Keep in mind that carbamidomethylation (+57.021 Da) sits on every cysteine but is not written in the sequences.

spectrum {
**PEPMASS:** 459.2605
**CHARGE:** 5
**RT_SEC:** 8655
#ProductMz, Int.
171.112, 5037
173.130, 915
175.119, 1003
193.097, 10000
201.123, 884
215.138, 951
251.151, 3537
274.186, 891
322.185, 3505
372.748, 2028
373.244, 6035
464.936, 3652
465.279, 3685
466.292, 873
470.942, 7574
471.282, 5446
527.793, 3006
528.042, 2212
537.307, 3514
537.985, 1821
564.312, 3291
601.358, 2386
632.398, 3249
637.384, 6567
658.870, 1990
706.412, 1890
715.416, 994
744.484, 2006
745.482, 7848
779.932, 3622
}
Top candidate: ALHLEAVELDKPRNEVLFAK (90%)
Molecular formula: C104H170N28O30 | Backbone bonds with an ion: 8 of 19 | Order not shown by the fragments: A1-H3, L4-E5, A6-V7, L9-D10, R13-N14, E15-K20
Marked peaks:
201.123 y2-NH3
322.185 b3
537.307 y9²⁺
564.312 b5
601.358 y10²⁺
658.870 b12²⁺
706.412 y6
715.416 y12²⁺
779.932 y13²⁺

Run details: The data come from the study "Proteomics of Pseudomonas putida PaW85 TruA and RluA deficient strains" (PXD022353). The material is from Pseudomonas putida KT2440. The sample: strain: PaW85 (KT2440 isogenic); material: whole cells; genotype: truA deletion; medium: M9 glucose + casamino acids; time: mid-log phase. Protease used: trypsin. Instrument | LTQ Orbitrap XL.